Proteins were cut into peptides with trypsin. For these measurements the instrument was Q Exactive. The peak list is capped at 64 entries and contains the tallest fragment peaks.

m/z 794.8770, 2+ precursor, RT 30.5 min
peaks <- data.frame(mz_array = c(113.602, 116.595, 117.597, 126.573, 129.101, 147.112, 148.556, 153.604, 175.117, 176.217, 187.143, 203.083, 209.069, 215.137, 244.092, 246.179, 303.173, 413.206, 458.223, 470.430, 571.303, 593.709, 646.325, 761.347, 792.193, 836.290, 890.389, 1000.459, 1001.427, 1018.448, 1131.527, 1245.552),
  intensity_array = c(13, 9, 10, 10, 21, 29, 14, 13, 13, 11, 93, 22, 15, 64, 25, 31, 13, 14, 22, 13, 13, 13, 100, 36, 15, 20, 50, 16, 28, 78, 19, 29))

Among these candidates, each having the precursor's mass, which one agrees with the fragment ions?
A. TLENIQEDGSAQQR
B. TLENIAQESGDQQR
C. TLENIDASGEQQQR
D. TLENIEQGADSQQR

(A)

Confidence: confident, 99%
Peaks accounted for: [(646.33, "y6+"), (187.14, "a2+"), (1018.45, "y9+"), (215.14, "b2+"), (890.39, "y8+"), (761.35, "y7+"), (1245.55, "y11+"), (1001.43, "y9-NH3+"), (244.09, "internal EN"), (458.22, "b4+"), (1131.53, "y10+"), (1000.46, "b9+"), (303.17, "y2+"), (571.30, "b5+"), (175.12, "y1+")]